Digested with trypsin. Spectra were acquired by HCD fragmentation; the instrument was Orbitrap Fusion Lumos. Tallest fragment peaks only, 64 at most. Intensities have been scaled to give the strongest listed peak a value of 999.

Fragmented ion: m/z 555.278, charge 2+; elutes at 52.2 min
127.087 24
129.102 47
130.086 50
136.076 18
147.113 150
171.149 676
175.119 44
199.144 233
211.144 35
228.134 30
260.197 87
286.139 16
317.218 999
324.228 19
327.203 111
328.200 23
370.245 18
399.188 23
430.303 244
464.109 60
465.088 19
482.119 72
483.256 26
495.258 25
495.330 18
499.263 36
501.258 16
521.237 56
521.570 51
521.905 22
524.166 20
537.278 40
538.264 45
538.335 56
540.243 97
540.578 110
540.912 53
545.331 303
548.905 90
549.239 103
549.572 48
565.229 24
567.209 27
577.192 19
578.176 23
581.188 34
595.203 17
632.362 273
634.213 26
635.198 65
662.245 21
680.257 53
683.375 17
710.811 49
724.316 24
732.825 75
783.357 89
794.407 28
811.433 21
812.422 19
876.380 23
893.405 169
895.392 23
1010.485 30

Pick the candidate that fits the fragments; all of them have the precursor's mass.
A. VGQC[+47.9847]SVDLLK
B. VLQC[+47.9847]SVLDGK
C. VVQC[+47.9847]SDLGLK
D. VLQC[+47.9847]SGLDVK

C
Match counts for b and y ions: 3 for A, 2 for B, 12 for C and 2 for D.

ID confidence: 90%
Peak assignments: y1-H2O (129.102), y1-NH3 (130.086), y1 (147.113), a2 (171.149), b2 (199.144), int. VQ (228.134), y2 (260.197), int. DLG (286.139), y3 (317.218), b3 (327.203), y4 (430.303), int. QC[+47.9847]SD (482.119), y5 (545.331), b5 (565.229), y6 (632.362), b6-H2O (662.245), b6 (680.257), y7 (783.357), y8-H2O (893.405), y9 (1010.485)